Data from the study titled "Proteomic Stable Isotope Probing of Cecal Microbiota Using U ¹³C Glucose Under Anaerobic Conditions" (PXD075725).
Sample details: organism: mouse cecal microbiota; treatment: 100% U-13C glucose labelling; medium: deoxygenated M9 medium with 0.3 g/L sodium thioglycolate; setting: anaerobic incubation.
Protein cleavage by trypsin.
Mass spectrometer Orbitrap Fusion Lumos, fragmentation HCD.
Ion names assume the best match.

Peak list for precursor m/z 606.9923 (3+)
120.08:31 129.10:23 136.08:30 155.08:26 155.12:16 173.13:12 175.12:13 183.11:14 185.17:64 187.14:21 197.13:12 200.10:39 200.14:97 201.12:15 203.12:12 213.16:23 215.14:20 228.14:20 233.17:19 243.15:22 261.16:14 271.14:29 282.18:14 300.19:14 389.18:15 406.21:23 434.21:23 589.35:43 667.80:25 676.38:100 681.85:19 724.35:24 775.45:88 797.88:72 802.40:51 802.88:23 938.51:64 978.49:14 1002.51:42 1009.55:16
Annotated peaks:
y1-H2O+	129.10
a2+	201.12
First choice: LDTLLLSSSC[Carbamidomethyl]TIDRPK
Estimated probability: 55%
Alternatives: nothing close